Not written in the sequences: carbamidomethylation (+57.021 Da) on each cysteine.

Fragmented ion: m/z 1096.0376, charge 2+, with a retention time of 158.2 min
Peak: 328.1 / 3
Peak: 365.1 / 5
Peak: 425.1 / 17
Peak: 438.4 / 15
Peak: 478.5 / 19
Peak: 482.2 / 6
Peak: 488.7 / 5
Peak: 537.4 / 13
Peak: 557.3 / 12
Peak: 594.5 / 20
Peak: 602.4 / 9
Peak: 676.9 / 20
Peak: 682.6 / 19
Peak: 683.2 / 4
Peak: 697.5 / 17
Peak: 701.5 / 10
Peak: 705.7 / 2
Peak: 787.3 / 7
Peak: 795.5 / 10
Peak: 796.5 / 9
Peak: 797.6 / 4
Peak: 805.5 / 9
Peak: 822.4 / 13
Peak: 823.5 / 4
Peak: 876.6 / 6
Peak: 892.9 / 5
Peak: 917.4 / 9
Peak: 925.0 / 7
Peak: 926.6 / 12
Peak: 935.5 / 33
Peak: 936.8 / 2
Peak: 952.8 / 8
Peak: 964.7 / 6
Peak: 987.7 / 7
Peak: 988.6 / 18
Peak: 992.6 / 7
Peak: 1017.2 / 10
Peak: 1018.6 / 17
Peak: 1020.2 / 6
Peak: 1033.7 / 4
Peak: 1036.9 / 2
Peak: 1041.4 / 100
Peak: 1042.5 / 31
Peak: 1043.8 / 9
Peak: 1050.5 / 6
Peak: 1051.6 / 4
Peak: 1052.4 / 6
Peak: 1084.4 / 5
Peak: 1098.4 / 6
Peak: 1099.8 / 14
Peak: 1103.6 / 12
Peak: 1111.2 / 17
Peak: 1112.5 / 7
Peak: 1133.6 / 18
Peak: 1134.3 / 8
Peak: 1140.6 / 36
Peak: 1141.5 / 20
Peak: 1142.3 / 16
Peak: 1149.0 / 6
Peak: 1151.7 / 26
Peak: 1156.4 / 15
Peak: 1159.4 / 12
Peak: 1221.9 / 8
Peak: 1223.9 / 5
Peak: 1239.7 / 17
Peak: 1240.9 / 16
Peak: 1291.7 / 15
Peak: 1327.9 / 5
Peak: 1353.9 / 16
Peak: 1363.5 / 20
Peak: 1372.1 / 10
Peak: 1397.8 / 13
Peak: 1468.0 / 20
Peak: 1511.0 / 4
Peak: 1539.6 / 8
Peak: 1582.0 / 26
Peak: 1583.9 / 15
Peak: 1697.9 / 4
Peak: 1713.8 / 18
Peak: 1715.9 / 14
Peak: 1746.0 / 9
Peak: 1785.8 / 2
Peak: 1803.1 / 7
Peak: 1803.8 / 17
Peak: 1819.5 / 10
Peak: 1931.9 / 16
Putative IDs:
- GANFGYDNLVVDMLGFSIMK [90%]
PTMs: none | Monoisotopic mass: 2190.0489 Da | Mass error: +5.3 ppm | Intensity explained: 38% | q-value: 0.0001 | Protein: 2-dehydro-3-deoxyphosphooctonate aldolase (kdsA, Q8XDE7) | Protein's organism: Escherichia coli | Measured neutral mass: 2190.061 Da | Stretches of unproven order: G1-Y6, D7-N8, G15-F16, S17-K20
Peaks accounted for:
| m/z | ion |
|---|---|
| 478.5 | y4 |
| 682.6 | y6 |
| 795.5 | y7 |
| 926.6 | y8 |
| 1041.4 | y9 |
| 1140.6 | y10 |
| 1239.7 | y11 |
| 676.9 | y12²⁺ |
| 1582.0 | y14 |
| 1713.8 | b16 |
| 1221.9 | y11-H2O |
| 822.4 | b8-NH3 |
| 935.5 | b9-NH3 |
| 1033.7 | b10-H2O |
| 1133.6 | b11-NH3 |
| 823.5 | b8-NH3 M+1 |
| 1042.5 | y9 M+1 |
| 1141.5 | y10 M+1 |

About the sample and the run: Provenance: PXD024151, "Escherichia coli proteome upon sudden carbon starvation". Species of origin: Escherichia coli. Sample conditions: material: cells. Enzyme used for proteolysis: trypsin. Instrument = LTQ Orbitrap Elite; fragmentation = CID. Expect fragment mass errors of up to 0.5 m/z.